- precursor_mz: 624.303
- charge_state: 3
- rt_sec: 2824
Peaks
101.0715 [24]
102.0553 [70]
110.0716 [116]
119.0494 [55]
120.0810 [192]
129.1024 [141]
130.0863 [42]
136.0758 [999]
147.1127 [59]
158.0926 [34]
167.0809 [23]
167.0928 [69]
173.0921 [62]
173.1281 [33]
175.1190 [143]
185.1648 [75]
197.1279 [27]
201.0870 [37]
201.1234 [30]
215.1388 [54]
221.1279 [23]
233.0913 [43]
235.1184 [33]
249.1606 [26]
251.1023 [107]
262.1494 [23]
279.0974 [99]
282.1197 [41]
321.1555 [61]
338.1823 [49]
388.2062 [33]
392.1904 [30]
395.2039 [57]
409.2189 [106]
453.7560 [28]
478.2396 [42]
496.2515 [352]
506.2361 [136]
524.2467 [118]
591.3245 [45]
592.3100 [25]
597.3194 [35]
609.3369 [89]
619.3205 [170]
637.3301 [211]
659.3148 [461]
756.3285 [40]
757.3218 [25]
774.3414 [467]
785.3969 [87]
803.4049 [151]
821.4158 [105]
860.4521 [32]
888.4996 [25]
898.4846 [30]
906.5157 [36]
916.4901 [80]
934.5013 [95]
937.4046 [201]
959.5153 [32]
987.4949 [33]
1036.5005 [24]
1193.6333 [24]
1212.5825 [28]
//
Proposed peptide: [Carbamidomethyl]-ELSHLPSLYDYSAYR
Match confidence: 0.40
Close rivals: ELSH[Carbamidomethyl]LPSLYDYSAYR (confidence 0.30); E[Carbamidomethyl]LSHLPSLYDYSAYR (confidence 0.05)
Identified fragments, taking the likeliest candidate: immonium E at 102.0553, immonium H at 110.0716, immonium Y at 136.0758, y1-NH3 at 158.0926, internal LS-CO at 173.1281, y1 at 175.1190, internal LS at 201.1234, internal YS-H2O at 233.0913, internal YS at 251.1023, internal YD at 279.0974, y2-NH3 at 321.1555, y2 at 338.1823, y3-NH3 at 392.1904, y3 at 409.2189, y4-H2O at 478.2396, y4 at 496.2515, b4-H2O at 506.2361, b4 at 524.2467, a5 at 609.3369, b5-H2O at 619.3205, b5 at 637.3301, y5 at 659.3148, y6-H2O at 756.3285, y6-NH3 at 757.3218, y6 at 774.3414, b7-H2O at 803.4049, b7 at 821.4158, b8-H2O at 916.4901, b8 at 934.5013, y7 at 937.4046, b10 at 1212.5825

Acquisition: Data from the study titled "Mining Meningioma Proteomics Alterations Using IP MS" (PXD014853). The specimen is from Homo sapiens. Sample conditions: material: brain tumor tissue lysate; treatment: immunoprecipitation with anti-ANXA2 antibody; extract: ANXA2 immunoprecipitate, SDS-PAGE separated. Proteolysis: trypsin. Instrument = Q Exactive; fragmentation = HCD.